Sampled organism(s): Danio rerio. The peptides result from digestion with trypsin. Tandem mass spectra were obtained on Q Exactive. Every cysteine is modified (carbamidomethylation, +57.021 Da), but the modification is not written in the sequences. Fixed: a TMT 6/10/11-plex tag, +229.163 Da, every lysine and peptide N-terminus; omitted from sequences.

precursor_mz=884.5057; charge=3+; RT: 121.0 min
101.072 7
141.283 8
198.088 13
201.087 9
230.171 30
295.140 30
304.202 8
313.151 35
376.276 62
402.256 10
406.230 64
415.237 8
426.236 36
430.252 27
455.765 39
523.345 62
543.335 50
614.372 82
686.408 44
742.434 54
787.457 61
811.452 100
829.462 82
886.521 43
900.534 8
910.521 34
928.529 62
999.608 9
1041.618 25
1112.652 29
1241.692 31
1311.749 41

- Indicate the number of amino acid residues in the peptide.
  20 amino acid residues.

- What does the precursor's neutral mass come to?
  2650.495 Da. Working: subtract the proton mass 1.00728 from the m/z, then multiply by 3.

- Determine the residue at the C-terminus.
  Lysine, symbol K.

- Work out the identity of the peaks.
  376.276 -> y1+ +K | 523.345 -> y2+ +F | 686.408 -> y3+ +Y | 787.457 -> y4+ +T | 886.521 -> y5+ +V | 999.608 -> y6+ +L | 1311.749 -> y9+ +PSQ | 430.252 -> b2+ +EA | 543.335 -> b3+ +L | 614.372 -> b4+ +A | 742.434 -> b5+ +Q | 829.462 -> b6+ +S | 928.529 -> b7+ +V | 1041.618 -> b8+ +L | 1112.652 -> b9+ +A | 1241.692 -> b10+ +E | 811.452 -> b6-H2O+ | 910.521 -> b7-H2O+ | 402.256 -> a2+ | 900.534 -> a7+ | 201.087 -> int(AE) | 295.140 -> int(PSQ-H2O) | 313.151 -> int(PSQ) | 426.236 -> int(PSQL) | 101.072 -> imm(Q) | 230.171 -> tag ion

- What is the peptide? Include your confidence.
  EALAQSVLAEVPSQLVTYFK
Assignment confidence: almost certain, 99%

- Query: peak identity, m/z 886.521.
  The signal at m/z 886.521 is annotated y5+: the last 5 residues (VTYFK), charge 1+.

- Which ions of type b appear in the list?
  b2, b3, b4, b5, b6, b7, b8, b9 and b10.

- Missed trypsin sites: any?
  No missed cleavages.